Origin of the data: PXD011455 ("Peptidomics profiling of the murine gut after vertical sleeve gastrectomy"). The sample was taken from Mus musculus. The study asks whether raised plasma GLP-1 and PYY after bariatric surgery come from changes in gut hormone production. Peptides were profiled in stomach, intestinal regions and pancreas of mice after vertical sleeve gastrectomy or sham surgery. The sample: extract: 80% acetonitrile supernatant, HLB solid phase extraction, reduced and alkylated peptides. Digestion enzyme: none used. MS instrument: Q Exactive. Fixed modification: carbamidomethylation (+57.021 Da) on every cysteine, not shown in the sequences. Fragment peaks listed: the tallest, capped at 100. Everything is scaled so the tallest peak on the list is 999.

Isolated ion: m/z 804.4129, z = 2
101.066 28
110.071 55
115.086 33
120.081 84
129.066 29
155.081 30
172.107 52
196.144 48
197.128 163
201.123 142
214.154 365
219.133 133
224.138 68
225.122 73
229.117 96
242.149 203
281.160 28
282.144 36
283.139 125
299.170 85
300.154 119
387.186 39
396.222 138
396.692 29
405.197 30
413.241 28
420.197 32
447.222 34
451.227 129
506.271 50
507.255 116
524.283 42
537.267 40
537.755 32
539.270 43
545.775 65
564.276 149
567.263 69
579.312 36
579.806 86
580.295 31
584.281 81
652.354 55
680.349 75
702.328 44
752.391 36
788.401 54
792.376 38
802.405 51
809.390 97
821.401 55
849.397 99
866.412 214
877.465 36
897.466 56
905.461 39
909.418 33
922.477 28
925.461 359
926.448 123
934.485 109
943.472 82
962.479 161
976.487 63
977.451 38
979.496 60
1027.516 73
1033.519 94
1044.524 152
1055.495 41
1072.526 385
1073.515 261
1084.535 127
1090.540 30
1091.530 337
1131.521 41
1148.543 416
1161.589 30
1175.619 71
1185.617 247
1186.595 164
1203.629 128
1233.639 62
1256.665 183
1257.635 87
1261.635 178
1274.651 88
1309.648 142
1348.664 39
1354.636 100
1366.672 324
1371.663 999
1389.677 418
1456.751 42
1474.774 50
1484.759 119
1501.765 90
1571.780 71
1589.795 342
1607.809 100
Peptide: QLGPQGPQHFIADLS
Estimated confidence: firm, 99%
Chemical formula: C72H110N20O22
Precursor error: +0.6 ppm
Bond coverage: 11 of 14
Order not fixed by the main ion series: Q1-L2, P7-Q8, L14-S15
Explained peaks: 110.07 = immonium H | 120.08 = immonium F | 155.08 = int. GP | 201.12 = y(2)-H2O | 214.15 = a(2) | 219.13 = y(2) | 224.14 = b(2)-H2O | 225.12 = b(2)-NH3 | 229.12 = int. DL | 242.15 = b(2) | 281.16 = b(3)-H2O | 282.14 = b(3)-NH3 | 283.14 = int. GPQ | 299.17 = b(3) | 300.15 = int. IAD | 387.19 = y(4)-H2O | 396.22 = b(4) | 405.20 = y(4) | 413.24 = int. IADL | 420.20 = int. GPQH | 447.22 = int. FIAD | 506.27 = b(5)-H2O | 507.26 = b(5)-NH3 | 524.28 = b(5) | 545.78 = b(10)²⁺ | 564.28 = b(6)-NH3 | 788.40 = b(8)-H2O | 802.41 = y(7) | 925.46 = b(9)-H2O | 926.45 = b(9)-NH3 | 943.47 = b(9) | 1027.52 = y(9) | 1072.53 = b(10)-H2O | 1073.52 = b(10)-NH3 | 1084.54 = y(10) | 1090.54 = b(10) | 1185.62 = b(11)-H2O | 1186.60 = b(11)-NH3 | 1203.63 = b(11) | 1257.64 = b(12)-NH3 | 1274.65 = b(12) | 1309.65 = y(12) | 1348.66 = y(13)-H2O | 1366.67 = y(13) | 1371.66 = b(13)-H2O | 1389.68 = b(13) | 1484.76 = b(14)-H2O | 1607.81 = p